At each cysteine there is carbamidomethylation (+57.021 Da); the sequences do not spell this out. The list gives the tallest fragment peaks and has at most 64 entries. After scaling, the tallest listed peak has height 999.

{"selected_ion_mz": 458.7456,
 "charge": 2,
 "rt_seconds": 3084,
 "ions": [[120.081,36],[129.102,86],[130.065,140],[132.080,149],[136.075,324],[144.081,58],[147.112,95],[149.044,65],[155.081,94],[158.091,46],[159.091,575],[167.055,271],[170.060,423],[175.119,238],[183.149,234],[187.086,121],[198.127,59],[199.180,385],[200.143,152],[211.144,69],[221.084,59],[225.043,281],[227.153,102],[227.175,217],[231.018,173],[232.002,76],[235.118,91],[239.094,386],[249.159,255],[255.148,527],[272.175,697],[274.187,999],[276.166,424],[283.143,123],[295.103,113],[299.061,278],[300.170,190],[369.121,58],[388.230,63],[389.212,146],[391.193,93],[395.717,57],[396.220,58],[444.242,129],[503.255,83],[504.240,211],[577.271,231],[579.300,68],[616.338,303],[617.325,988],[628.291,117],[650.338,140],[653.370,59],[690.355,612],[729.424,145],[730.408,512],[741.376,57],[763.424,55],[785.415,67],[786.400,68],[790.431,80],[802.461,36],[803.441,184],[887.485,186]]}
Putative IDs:
- WLLDN(+0.98)VR: 0.99
PTMs: deamidation on N5 | Chemical formula: C42H65N11O12 | Error: -5.2 ppm | Backbone bonds with an ion: 6 of 6 | Stretches of unproven order: none
Explained peaks:
158.091 → y1-NH3
159.091 → imm(W)
175.119 → y1
272.175 → a2
274.187 → y2
300.170 → b2
389.212 → y3
504.240 → y4
617.325 → y5
730.408 → y6

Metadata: Sample origin: Homo sapiens. The digestion used trypsin. Precursor fragmentation: HCD.